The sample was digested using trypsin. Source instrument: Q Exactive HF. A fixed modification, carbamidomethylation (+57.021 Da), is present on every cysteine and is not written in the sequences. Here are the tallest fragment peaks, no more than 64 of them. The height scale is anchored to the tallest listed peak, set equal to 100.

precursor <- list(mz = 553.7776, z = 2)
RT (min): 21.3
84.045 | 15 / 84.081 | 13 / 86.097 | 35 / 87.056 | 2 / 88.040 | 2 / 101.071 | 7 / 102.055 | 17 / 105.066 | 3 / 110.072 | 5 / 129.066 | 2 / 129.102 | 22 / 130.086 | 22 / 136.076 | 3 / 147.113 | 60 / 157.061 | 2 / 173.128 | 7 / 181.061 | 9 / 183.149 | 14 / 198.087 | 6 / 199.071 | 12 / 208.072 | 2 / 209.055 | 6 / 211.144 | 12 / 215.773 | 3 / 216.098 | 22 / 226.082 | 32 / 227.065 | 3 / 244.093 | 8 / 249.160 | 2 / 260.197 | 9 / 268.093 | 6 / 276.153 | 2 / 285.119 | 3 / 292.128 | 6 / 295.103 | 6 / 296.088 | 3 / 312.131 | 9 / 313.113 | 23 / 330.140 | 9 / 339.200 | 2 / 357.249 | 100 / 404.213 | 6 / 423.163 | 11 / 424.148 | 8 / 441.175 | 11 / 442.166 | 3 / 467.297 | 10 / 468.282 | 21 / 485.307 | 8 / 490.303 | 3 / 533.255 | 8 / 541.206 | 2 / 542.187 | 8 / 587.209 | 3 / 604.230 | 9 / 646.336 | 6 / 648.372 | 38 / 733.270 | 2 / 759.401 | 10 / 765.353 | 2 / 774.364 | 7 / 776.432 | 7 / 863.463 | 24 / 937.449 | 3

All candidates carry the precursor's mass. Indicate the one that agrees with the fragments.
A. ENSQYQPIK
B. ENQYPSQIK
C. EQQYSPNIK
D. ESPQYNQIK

ENSQYQPIK, option A.

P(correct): 0.99
Peak annotations: 84.045 -> immonium E-H2O | 84.081 -> immonium K-NH3 | 86.097 -> immonium L/I | 87.056 -> immonium N | 101.071 -> immonium Q | 102.055 -> a1+ | 129.102 -> y1-H2O+ | 130.086 -> y1-NH3+ | 136.076 -> immonium Y | 147.113 -> y1+ | 183.149 -> int(PI-CO) | 211.144 -> int(PI) | 216.098 -> a2+ | 226.082 -> b2-H2O+ | 227.065 -> b2-NH3+ | 244.093 -> b2+ | 260.197 -> y2+ | 292.128 -> int(QY) | 312.131 -> int(NSQ-H2O) | 313.113 -> b3-H2O+ | 330.140 -> int(NSQ) | 339.200 -> int(QPI) | 357.249 -> y3+ | 441.175 -> b4-H2O+ | 467.297 -> y4-H2O+ | 468.282 -> y4-NH3+ | 485.307 -> y4+ | 604.230 -> b5-H2O+ | 648.372 -> y5+ | 759.401 -> y6-NH3+ | 776.432 -> y6+ | 863.463 -> y7+